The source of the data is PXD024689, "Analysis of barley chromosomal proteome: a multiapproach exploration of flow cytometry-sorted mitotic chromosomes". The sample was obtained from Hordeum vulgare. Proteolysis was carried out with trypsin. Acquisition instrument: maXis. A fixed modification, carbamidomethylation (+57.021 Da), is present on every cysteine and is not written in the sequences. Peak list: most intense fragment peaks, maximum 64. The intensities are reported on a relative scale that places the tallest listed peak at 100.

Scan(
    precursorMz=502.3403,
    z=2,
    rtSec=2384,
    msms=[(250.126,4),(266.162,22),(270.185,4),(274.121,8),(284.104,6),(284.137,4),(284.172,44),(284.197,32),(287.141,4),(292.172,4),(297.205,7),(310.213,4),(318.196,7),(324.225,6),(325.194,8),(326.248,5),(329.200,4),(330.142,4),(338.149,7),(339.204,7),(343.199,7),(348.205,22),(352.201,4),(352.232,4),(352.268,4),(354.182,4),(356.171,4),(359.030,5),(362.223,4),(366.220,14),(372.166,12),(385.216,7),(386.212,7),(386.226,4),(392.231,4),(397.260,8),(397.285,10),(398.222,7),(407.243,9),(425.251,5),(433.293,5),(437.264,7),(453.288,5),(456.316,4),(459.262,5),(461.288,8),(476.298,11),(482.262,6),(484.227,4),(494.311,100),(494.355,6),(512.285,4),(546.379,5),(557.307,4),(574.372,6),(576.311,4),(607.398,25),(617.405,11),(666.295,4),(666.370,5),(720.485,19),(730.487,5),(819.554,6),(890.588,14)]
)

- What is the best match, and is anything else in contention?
  IAVLLPLHK (confidence 0.99)

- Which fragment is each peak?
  {"494.311": "y(4)", "284.172": "y(2)", "284.197": "b(3)", "607.398": "y(5)", "348.205": "int. PLH", "266.162": "y(2)-H2O", "720.485": "y(6)", "890.588": "y(8)", "476.298": "y(4)-H2O", "397.285": "b(4)", "461.288": "int. LPLH", "397.260": "y(3)", "819.554": "y(7)", "326.248": "int. VLL", "352.232": "y(6)-NH3 2+"}